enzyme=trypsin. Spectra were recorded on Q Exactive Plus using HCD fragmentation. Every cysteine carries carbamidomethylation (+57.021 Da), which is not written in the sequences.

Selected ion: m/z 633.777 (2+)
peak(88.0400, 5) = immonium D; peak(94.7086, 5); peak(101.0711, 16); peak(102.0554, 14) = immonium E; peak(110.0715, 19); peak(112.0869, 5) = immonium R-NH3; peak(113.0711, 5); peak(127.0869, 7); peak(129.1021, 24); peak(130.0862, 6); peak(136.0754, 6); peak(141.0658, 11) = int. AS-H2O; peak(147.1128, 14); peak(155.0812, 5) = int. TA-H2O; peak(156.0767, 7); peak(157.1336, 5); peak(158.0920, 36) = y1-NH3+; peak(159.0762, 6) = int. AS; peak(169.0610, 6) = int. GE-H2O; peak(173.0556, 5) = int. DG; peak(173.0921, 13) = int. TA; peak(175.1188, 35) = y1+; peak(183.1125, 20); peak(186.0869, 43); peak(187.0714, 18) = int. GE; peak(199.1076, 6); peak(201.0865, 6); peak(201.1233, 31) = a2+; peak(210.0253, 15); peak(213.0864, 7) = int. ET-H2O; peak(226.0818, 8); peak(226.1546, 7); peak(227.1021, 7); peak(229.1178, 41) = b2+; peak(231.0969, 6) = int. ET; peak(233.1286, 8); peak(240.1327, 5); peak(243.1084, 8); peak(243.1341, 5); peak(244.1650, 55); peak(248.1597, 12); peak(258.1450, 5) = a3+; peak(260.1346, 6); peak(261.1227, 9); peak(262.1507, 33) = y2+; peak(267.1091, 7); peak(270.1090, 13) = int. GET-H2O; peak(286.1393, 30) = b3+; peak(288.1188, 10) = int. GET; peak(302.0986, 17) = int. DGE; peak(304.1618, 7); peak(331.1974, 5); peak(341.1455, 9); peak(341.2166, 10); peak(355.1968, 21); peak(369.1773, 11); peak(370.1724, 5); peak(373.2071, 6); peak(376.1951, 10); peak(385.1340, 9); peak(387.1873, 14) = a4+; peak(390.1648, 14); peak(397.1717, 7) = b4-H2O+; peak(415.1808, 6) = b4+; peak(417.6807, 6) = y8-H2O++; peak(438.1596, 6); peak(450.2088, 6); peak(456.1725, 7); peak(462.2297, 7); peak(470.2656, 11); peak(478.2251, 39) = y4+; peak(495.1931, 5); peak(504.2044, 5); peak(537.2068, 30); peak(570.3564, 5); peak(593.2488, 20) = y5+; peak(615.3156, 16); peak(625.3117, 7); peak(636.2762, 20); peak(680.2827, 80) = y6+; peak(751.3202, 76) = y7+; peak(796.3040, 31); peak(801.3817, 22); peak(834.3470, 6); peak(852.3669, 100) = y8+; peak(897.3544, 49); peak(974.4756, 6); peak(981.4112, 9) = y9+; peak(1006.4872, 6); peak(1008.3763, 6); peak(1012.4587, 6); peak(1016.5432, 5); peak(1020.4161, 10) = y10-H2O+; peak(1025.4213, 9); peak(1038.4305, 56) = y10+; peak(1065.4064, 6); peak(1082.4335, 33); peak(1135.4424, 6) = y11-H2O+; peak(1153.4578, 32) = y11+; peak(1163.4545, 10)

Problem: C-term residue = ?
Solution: Arginine, symbol R.

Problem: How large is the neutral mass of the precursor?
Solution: 1265.539 Da, obtained as 2 × (m/z − 1.00728).

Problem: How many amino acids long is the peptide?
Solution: The peptide has 12 residues.

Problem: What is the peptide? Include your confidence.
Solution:
1. LDGETASDSESR (confident)

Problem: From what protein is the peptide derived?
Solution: Phosphatidate cytidylyltransferase 2 (Cds2, Q99L43), residues 26 to 37.

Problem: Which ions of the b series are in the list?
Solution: b2, b3 and b4.

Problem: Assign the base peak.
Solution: At m/z 852.3669 the ion is y8+, which denotes the last 8 residues (TASDSESR), charge 1+.